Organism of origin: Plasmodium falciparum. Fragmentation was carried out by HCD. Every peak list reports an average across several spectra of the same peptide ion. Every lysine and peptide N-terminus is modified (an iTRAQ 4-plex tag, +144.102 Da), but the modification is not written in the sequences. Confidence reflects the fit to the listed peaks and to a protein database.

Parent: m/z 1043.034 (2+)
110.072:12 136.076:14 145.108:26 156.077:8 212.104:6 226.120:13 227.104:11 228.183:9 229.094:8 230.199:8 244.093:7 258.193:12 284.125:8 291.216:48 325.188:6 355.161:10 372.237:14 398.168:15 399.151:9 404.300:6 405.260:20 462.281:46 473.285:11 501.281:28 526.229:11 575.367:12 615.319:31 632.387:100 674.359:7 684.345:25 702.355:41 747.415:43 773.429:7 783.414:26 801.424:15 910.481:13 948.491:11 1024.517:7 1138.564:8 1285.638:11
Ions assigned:
291.216,y1 +K
405.260,y2 +N
462.281,y3 +G
575.367,y4 +I
632.387,y5 +G
258.193,b1 +L
372.237,b2 +N
501.281,b3 +E
615.319,b4 +N
702.355,b5 +S
801.424,b6 +V
948.491,b7 +F
684.345,b5-H2O
783.414,b6-H2O
230.199,a1
473.285,a3
674.359,a5
773.429,a6
229.094,int(NN)
244.093,int(NE)
136.076,Imm-Y
145.108,tag ion
Candidate: LNENSVFNNYNGIGNK
Probability correct: 99%
Calculated monoisotopic mass: 2084.0531 Da
Share of listed intensity explained: 72%